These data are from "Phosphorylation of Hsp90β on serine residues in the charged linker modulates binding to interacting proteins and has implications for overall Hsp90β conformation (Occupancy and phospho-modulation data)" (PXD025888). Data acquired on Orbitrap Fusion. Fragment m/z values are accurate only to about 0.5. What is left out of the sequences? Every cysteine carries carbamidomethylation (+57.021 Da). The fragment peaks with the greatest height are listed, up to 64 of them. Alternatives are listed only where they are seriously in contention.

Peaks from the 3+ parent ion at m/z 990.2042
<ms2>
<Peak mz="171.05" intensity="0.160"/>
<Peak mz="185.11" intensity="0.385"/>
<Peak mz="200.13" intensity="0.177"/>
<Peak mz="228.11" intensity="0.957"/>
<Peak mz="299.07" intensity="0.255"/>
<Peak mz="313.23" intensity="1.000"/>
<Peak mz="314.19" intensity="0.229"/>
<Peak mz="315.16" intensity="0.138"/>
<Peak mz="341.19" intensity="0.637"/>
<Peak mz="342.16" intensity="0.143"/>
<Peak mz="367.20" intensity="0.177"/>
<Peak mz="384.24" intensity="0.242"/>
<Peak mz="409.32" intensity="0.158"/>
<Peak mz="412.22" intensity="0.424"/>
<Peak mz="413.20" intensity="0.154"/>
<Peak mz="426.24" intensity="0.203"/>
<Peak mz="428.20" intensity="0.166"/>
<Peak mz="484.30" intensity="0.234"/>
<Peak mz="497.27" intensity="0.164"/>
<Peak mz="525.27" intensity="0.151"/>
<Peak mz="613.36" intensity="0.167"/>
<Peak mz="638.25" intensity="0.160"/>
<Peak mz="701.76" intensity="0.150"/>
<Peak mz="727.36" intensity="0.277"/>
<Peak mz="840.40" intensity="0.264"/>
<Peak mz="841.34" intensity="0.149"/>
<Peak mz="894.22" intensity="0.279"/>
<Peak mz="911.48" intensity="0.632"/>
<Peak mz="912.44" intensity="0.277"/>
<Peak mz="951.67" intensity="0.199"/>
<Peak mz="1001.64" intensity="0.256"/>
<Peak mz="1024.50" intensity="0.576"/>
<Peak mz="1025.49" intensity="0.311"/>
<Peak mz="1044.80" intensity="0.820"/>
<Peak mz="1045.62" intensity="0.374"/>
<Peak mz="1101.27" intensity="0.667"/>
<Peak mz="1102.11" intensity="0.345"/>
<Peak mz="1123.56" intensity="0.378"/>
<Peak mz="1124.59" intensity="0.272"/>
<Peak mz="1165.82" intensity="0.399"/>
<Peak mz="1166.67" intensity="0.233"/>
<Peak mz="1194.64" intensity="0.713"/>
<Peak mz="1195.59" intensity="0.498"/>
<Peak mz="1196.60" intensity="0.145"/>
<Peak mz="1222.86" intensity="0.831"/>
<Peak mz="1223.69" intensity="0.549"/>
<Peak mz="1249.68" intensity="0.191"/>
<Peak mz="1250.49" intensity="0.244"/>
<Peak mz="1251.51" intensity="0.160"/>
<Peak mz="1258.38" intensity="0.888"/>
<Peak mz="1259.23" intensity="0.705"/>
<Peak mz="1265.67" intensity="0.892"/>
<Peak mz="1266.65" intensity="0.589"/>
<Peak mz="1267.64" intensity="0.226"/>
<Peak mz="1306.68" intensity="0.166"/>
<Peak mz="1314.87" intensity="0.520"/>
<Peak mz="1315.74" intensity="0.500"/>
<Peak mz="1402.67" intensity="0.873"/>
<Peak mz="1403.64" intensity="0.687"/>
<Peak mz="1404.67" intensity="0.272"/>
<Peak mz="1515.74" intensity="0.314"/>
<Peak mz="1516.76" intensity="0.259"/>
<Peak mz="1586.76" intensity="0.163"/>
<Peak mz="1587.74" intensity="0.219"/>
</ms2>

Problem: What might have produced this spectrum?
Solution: IGGILANELSVDEAALHAAVIAINEAIDR(+10)
Chance of being right: 99%
Also possible: nothing close

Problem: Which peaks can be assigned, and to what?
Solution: 171.05 b2, 185.11 y1, 200.13 a3, 228.11 b3, 313.23 a4, 341.19 b4, 413.20 y3, 426.24 a5, 484.30 y4, 497.27 a6, 525.27 b6, 613.36 y5, 701.76 y13^2+, 727.36 y6, 840.40 y7, 841.34 y7 isotope, 894.22 y17^2+, 911.48 y8, 912.44 y8 isotope, 951.67 y18^2+, 1024.50 y9, 1025.49 y9 isotope, 1044.80 y20^2+, 1101.27 y21^2+, 1123.56 y10, 1124.59 y10 isotope, 1165.82 y22^2+, 1194.64 y11, 1195.59 y11 isotope, 1222.86 y23^2+, 1258.38 y24^2+, 1265.67 y12, 1266.65 y12 isotope, 1314.87 y25^2+, 1402.67 y13, 1403.64 y13 isotope, 1515.74 y14, 1516.76 y14 isotope, 1586.76 y15

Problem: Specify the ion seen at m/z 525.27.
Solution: m/z 525.27 is b6: the first 6 residues (IGGILA), charge 1+.

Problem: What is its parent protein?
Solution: Ras GTPase-activating-like protein IQGAP1 (IQGAP1, P46940), residues 202 to 230.